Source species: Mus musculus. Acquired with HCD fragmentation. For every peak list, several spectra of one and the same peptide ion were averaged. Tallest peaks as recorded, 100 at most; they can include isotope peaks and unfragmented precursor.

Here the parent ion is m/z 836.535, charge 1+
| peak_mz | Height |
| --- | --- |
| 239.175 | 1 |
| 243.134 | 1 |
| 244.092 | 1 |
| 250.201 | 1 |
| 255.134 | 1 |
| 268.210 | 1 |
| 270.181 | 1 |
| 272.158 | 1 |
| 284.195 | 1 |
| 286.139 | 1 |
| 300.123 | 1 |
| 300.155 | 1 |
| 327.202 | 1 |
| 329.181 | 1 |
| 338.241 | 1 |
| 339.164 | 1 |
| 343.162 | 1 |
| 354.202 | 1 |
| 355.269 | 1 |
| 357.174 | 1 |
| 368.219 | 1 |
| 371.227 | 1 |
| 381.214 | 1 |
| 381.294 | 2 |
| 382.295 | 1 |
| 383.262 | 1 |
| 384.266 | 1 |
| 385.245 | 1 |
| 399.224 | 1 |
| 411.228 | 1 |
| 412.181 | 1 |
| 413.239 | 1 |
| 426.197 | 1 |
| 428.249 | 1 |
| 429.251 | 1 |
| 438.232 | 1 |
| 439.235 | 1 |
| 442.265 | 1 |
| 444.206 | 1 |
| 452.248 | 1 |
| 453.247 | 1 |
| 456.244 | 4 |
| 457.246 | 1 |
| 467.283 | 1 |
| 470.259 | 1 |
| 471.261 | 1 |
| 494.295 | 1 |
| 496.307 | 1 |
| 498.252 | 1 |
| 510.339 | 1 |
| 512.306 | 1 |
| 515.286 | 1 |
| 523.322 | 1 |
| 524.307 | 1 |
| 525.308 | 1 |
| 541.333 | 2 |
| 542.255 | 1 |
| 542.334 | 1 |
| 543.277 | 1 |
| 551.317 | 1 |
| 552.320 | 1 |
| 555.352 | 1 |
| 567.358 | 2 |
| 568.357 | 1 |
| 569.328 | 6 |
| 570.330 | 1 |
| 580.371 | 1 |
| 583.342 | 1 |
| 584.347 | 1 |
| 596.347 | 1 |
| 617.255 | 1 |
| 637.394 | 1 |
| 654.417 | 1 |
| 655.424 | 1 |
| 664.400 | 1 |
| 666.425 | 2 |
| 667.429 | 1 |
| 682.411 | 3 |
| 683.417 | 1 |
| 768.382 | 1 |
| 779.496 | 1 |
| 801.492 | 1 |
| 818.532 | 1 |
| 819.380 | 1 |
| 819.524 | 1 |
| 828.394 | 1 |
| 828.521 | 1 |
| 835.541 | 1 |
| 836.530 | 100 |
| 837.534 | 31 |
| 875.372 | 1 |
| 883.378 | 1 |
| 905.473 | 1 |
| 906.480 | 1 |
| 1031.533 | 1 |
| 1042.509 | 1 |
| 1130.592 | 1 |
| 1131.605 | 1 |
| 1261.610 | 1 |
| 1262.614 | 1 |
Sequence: GPLLLAPR
Assignment confidence: toss-up, 60%
Peak annotations:
- y7, 779.496
- precursor-H2O, 818.532
- precursor-NH3, 819.524
- precursor, 836.530
- precursor+i, 837.534